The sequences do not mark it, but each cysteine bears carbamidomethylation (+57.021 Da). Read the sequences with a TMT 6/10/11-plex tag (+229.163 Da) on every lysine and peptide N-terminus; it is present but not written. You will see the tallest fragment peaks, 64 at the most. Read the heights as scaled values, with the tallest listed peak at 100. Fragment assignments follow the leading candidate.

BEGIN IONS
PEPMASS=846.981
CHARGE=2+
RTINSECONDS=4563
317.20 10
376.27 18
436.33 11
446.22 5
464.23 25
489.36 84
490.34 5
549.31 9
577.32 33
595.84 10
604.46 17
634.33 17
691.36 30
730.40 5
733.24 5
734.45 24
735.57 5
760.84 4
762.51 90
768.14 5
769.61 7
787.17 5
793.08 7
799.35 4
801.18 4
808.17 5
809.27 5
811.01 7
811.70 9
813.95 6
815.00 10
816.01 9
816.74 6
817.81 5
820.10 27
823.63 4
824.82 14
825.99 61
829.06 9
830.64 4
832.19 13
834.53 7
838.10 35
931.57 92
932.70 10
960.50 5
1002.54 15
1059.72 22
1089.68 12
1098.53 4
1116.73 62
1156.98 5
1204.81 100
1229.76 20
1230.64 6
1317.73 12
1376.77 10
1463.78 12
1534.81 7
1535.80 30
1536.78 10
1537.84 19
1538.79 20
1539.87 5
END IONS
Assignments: {"317.20": "b_1", "376.27": "y_1", "436.33": "a_2", "446.22": "b_2-H2O", "464.23": "b_2", "489.36": "y_2", "490.34": "y_2+i", "549.31": "a_3", "577.32": "b_3", "604.46": "y_3", "634.33": "b_4", "691.36": "b_5", "733.24": "y_4", "734.45": "a_6", "762.51": "b_6", "834.53": "y_5", "838.10": "parent-H2O²⁺", "931.57": "y_6", "932.70": "y_6+i", "960.50": "b_8", "1002.54": "y_7", "1059.72": "y_8", "1089.68": "b_9", "1098.53": "y_9-H2O", "1116.73": "y_9", "1204.81": "b_10", "1229.76": "y_10", "1230.64": "y_10+i", "1317.73": "b_11", "1376.77": "y_11"}
What it could be:
1. SFLGGAPTEDLK - 0.99
Modified residues: only the fixed ones
Calculated mass: 1691.9500 Da
Explained intensity: 69%
Cleavages seen: 11 of 11
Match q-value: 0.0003
From protein: Mesothelin (MSLN, Q13421)
Taxon: Homo sapiens
Precursor neutral mass: 1691.947 Da
Termini: one end was not made by the enzyme
Order not fixed by the main ion series: none

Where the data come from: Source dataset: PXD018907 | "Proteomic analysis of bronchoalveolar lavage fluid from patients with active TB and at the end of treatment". The sample material stems from Homo sapiens. Exploratory study of the host proteome in bronchoalveolar lavage fluid supernatant from tuberculosis patients, comparing active pretreatment TB cases with clinically cured patients at the end of standard 6-month therapy (one of whom later relapsed). All ten patient samples were multiplexed in a single TMT 10-plex set and fractionated into 10 fractions before LC-MS. Protease for the digest: trypsin. Setup: Orbitrap Fusion Lumos, CID. Fragment tolerance: 0.5 m/z.